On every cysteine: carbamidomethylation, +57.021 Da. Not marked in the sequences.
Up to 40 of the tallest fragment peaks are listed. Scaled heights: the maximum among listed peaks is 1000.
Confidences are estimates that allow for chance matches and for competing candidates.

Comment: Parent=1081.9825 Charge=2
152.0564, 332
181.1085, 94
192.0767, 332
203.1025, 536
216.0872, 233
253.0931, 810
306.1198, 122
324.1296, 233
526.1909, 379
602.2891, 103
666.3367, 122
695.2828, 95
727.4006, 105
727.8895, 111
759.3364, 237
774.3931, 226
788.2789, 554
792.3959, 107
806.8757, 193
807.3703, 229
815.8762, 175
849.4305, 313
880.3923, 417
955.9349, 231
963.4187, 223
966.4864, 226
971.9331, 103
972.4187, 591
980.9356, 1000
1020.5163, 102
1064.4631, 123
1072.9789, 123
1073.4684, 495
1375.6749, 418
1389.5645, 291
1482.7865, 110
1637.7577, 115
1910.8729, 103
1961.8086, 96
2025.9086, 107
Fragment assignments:
203.1025 y2+
253.0931 b2+
306.1198 b3-H2O+
324.1296 b3+
526.1909 b5+
695.2828 b12++
759.3364 b13++
774.3931 y7+
788.2789 b7+
806.8757 b14-H2O++
807.3703 b14-NH3++
815.8762 b14++
880.3923 b15++
955.9349 y17++
971.9331 b17-H2O++
972.4187 b17-NH3++
980.9356 b17++
1072.9789 precursor-H2O++
1073.4684 precursor-NH3++
1375.6749 y12+
1389.5645 b12+
1637.7577 y14+
1910.8729 y17+
2025.9086 y18+
Possible peptides:
- HDASDFDTRTQDKLESNPS - almost certain
Chemical formula: C88H135N27O37
Theoretical neutral mass: 2161.9512 Da
Precursor mass error: -0.4 ppm
Matched intensity: 74%
Organism: Ruegeria pomeroyi
Measured neutral mass: 2161.950 Da

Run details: Species in the dataset: Alteromonas macleodii and Ruegeria pomeroyi DSS-3. Recorded for this sample: strain: DSS-3; material: cells; medium: glucose + acetate. Proteolytic enzyme: trypsin. The peptides were measured on Orbitrap Fusion.